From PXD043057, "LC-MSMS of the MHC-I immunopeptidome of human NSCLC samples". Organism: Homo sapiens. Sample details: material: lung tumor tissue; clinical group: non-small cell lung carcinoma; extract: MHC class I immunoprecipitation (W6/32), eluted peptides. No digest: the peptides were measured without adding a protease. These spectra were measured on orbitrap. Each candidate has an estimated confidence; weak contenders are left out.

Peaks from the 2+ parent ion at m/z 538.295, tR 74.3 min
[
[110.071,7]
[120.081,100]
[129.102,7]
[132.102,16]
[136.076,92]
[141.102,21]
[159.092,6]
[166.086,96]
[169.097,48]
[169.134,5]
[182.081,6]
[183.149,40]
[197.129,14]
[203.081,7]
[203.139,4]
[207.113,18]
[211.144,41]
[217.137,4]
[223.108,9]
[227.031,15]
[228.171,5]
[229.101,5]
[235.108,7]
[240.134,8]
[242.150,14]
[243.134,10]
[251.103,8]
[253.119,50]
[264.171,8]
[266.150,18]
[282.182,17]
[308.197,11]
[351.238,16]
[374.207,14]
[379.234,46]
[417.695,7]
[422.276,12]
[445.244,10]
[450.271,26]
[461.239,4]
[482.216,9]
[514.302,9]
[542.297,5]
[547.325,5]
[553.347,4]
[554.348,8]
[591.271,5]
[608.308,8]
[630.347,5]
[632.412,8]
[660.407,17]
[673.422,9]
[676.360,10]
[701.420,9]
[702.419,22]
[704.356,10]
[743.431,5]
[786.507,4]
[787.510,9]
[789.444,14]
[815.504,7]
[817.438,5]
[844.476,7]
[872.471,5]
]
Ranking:
1. APLPAPLYSF [99%]
Formula: C54H78N10O13
Theoretical neutral mass: 1074.5750 Da
Share of listed intensity explained: 70%
Bond coverage: 8 of 9
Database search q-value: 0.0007
Protein match: Nuclear receptor corepressor 2 (NCOR2, Q9Y618)
Species: Homo sapiens
Precursor neutral mass: 1074.575 Da
Residues the ladder does not order: A1-P2
Matched peaks: 120.08 imm(F); 136.08 imm(Y); 141.10 a2; 166.09 y1; 169.10 b2; 183.15 internal PL-CO; 211.14 internal PL; 223.11 internal YS-CO; 235.11 y2-H2O; 251.10 internal YS; 253.12 y2; 264.17 b3-H2O; 266.15 internal PAP; 282.18 b3; 308.20 internal PLP; 351.24 a4; 374.21 internal PLY; 379.23 b4; 422.28 a5; 445.24 internal APLY; 450.27 b5; 461.24 internal PLYS; 542.30 internal PAPLY; 547.33 b6; 608.31 y5-H2O; 632.41 a7; 660.41 b7